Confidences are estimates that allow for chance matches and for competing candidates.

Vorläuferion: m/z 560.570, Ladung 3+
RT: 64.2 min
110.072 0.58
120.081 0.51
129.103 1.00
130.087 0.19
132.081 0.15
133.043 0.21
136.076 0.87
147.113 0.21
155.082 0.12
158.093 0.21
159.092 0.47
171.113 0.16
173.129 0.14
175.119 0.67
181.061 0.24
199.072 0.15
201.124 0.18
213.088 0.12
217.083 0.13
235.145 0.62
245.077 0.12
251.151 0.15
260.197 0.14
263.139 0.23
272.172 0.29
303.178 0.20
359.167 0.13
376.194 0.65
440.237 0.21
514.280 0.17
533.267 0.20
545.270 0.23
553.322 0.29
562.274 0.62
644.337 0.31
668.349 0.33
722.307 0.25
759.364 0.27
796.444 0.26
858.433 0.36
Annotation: 175.119 -> y1 +R; 376.194 -> y3 +SN; 562.274 -> y4 +W; 722.307 -> y5 +C(cam); 158.093 -> y1-NH3; 359.167 -> y3-NH3; 110.072 -> imm H; 120.081 -> imm F; 133.043 -> imm C(cam); 159.092 -> imm W
Peptide call: GSFHLDDGEC(cam)WSNR, probability 0.90
Modified residues: carbamidomethylation on C10; Molecular formula: C70H98N22O25S; Protein match: Spermatogenesis-associated protein 6 (Spata6, Q3U6K5); Neutral mass: 1678.688 Da; Order taken from the database: G1-E9, S12-N13
Another precursor seems to contribute: EDESIRPFKVETSDEEIKDLHQR, charge 5, m/z 560.88; its peaks: 245.077 -> b2; 303.178 -> y2; 440.237 -> y3; 553.322 -> y4; 668.349 -> y5; 796.444 -> y6

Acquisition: Sampled organism(s): Mus musculus. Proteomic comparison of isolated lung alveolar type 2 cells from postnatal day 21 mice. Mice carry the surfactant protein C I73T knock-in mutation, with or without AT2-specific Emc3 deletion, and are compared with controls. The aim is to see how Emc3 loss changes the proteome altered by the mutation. Recorded for this sample: strain: C57BL/6J; material: isolated lung alveolar type 2 cells; genotype: Sftpc I73T knock-in (I73T/CreERT). The protease here was trypsin. Instrument: Q Exactive HF (fragmentation by HCD).